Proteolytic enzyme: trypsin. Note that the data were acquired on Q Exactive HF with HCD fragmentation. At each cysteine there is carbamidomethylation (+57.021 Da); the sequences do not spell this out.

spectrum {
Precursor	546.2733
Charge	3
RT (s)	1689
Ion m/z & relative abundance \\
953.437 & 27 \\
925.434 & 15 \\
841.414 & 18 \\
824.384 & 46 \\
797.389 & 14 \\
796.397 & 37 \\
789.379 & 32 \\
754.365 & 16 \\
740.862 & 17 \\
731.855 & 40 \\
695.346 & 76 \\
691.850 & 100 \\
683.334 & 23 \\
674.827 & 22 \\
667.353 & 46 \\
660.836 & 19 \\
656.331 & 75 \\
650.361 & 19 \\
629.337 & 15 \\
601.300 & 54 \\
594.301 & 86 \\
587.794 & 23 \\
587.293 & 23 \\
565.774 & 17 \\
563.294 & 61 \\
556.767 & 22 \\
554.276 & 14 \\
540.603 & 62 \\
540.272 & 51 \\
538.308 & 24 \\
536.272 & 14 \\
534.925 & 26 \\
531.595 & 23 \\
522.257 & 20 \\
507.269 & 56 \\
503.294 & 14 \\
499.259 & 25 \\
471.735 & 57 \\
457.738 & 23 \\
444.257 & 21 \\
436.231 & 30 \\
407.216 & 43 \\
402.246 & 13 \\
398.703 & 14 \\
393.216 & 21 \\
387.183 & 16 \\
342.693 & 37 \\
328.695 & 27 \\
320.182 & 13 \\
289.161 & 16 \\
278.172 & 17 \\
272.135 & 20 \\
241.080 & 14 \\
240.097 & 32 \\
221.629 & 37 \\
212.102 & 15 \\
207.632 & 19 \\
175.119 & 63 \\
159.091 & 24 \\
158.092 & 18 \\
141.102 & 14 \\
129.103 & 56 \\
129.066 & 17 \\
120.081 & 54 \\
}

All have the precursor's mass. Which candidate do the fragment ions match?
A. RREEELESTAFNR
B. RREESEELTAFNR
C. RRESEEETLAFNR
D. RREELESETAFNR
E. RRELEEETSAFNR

The answer is E. Ion types: b and y; matched: 14 for A, 10 for B, 10 for C, 14 for D and 19 for E.

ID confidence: 99%
Matched peaks:
y1+: 175.119
y2+: 289.161
y3+: 436.231
y4+: 507.269
y5+: 594.301
y6+: 695.346
y7+: 824.384
y8+: 953.437
y12++: 740.862
b3++: 221.629
b4++: 278.172
b5++: 342.693
b6++: 407.216
b7++: 471.735
b8++: 522.257
b9++: 565.774
b10++: 601.300
b11++: 674.827
b12++: 731.855
y1-NH3+: 158.092
y2-NH3+: 272.135
b4-NH3+: 538.308
b5-NH3+: 667.353
b6-NH3+: 796.397
b6-NH3++: 398.703
b7-NH3+: 925.434
b9-H2O++: 556.767
p-H2O+++: 540.272
p-NH3+++: 540.603
immonium F: 120.081